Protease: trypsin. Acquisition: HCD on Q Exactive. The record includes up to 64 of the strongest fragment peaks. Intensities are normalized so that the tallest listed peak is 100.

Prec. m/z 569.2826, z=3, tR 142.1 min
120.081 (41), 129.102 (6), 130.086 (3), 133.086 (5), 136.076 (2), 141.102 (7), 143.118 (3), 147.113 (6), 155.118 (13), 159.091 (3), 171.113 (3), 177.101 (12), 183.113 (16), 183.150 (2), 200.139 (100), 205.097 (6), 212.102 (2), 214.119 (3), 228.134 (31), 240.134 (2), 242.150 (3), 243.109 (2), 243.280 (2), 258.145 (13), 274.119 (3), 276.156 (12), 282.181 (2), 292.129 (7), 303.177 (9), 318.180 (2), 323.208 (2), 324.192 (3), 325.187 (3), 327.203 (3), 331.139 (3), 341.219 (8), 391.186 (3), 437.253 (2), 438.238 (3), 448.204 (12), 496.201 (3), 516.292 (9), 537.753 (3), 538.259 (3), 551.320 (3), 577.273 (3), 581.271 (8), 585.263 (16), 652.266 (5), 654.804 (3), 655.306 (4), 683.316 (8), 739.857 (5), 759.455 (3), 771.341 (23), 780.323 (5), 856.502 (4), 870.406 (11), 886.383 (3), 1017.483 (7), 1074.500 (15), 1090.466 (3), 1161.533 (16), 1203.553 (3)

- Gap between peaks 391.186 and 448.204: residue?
  The spacing of 57.018 matches glycine (G), whose residue mass is 57.021.

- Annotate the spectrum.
  m/z 120.081: imm. F
m/z 129.102: y1-H2O
m/z 130.086: y1-NH3
m/z 143.118: int(LG-CO)
m/z 147.113: y1
m/z 159.091: imm. W
m/z 171.113: int(LG)
m/z 177.101: int(GF-CO)
m/z 200.139: a2
m/z 205.097: int(GF)
m/z 228.134: b2
m/z 258.145: y2-H2O
m/z 274.119: int(GFS-H2O)
m/z 276.156: y2
m/z 292.129: int(GFS)
m/z 318.180: int(LGF)
m/z 323.208: b3-H2O
m/z 324.192: b3-NH3
m/z 341.219: b3
m/z 391.186: y3
m/z 448.204: y4
m/z 537.753: y9 2+
m/z 538.259: y9 2+ 13C
m/z 581.271: y10 2+
m/z 585.263: y5
m/z 654.804: y11 2+
m/z 655.306: y11 2+ 13C
m/z 683.316: y12 2+
m/z 739.857: y13 2+
m/z 771.341: y6
m/z 870.406: y7
m/z 1017.483: y8
m/z 1074.500: y9
m/z 1161.533: y10

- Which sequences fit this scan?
  NILGFSGFVWHGDEK (prob. 0.99)

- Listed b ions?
  b2 and b3.